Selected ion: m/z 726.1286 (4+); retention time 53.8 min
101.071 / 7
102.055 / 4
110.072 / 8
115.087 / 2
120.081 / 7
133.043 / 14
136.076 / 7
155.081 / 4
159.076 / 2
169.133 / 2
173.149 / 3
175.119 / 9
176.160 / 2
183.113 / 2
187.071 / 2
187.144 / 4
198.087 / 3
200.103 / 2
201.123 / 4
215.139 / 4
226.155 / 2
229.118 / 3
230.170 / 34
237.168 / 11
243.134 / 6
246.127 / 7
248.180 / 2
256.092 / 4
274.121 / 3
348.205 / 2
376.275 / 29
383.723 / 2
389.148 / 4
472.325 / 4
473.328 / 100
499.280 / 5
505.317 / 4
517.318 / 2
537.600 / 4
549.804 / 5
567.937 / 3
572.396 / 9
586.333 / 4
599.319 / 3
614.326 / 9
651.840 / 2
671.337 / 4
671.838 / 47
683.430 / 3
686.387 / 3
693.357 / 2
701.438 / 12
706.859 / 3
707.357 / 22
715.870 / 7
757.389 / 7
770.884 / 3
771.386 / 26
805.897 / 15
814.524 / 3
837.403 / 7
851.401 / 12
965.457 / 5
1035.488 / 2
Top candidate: [+229.1629]-K[+229.1629]C[+57.0215]SYTEDAQC[+57.0215]IDGTIEVPK[+229.1629] - 0.99
PTMs: a TMT 6/10/11-plex tag on the N-terminus, a TMT 6/10/11-plex tag on K1, carbamidomethylation on C2, carbamidomethylation on C10 and a TMT 6/10/11-plex tag on K19
Elemental formula: C116[13C]12H208N27[15N]3O41S2
Theoretical neutral mass: 2900.4868 Da
Precursor mass error: -0.5 ppm
Explained intensity: 75%
Backbone bonds with an ion: 13 of 18
Taxon: Homo sapiens
Neutral mass: 2900.485 Da
Order not fixed by the main ion series: K1-Y4, I11-D12, G13-T14
Assignments:
| m/z | ion |
|---|---|
| 101.07 | imm Q |
| 102.06 | imm E |
| 133.04 | imm C(cam) |
| 136.08 | imm Y |
| 159.08 | GT internal |
| 187.07 | DA internal |
| 187.14 | TI-CO internal |
| 200.10 | AQ internal |
| 201.12 | ID-CO internal |
| 215.14 | TI internal |
| 229.12 | ID internal |
| 230.17 | whole tag |
| 237.17 | y2++ |
| 243.13 | IE internal |
| 246.13 | C[+57.0215]I-CO internal |
| 274.12 | C[+57.0215]I internal |
| 376.28 | y1 |
| 389.15 | C[+57.0215]ID internal |
| 473.33 | y2 |
| 499.28 | b4++ |
| 549.80 | b5++ |
| 572.40 | y3 |
| 614.33 | b6++ |
| 671.84 | b7++ |
| 683.43 | y4-H2O |
| 701.44 | y4 |
| 707.36 | b8++ |
| 771.39 | b9++ |
| 814.52 | y5 |
| 851.40 | b10++ |
| 965.46 | b12++ |
| 1035.49 | b14-H2O++ |

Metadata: Source species: Homo sapiens. Lenticule stroma pooled, SDT lysis, FASP trypsin digestion, TMT labelling (6 channels), high-pH reversed-phase fractionation; nano-LC C18, Q Exactive positive mode, data-dependent top-10 HCD. Sample conditions: run type: fraction series; material: corneal stroma tissue (surgical lenticule); clinical group: myopia; tmt channels: low myopia (3 pools) and high myopia (3 pools); fraction: fraction 5. Cleavage enzyme: trypsin. The spectra come from Q Exactive, and fragmentation was by HCD.